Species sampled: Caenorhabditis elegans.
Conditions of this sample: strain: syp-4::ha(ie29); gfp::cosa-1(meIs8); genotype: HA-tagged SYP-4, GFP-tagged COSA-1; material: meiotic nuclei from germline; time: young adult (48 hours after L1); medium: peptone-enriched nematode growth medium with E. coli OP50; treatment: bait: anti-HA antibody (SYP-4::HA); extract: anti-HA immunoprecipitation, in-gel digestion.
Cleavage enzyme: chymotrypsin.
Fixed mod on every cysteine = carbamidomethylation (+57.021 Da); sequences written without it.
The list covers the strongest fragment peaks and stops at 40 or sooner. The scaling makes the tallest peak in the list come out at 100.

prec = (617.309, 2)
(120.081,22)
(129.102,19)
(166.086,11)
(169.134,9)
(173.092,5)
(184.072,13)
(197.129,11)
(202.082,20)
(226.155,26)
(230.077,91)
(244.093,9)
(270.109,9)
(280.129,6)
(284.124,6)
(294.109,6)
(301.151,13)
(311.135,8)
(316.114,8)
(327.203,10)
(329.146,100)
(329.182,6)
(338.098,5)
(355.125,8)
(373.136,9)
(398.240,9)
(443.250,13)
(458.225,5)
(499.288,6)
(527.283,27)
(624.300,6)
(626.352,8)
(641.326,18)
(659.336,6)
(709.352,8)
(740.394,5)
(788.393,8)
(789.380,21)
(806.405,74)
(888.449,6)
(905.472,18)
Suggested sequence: NDVVPKTAENF
Estimated confidence: confident, 99%
Alternatives: none
Modifications: none
Bonds covered: 6 of 10
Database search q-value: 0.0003
Protein: Peptidyl-prolyl cis-trans isomerase 1 (cyn-1, P52009)
Protein positions: 44-54
Organism: Caenorhabditis elegans
Assigned peaks:
immonium F 120.081
y1 166.086
VP-CO internal 169.134
TA internal 173.092
VP internal 197.129
a2 202.082
PK internal 226.155
b2 230.077
EN internal 244.093
y2 280.129
a3 301.151
b3-H2O 311.135
PKT internal 327.203
b3 329.146
PKTA internal 398.240
PKTAE internal 527.283
PKTAEN internal 641.326
y6 709.352
y7-H2O 788.393
y7-NH3 789.380
y7 806.405
y8-NH3 888.449
y8 905.472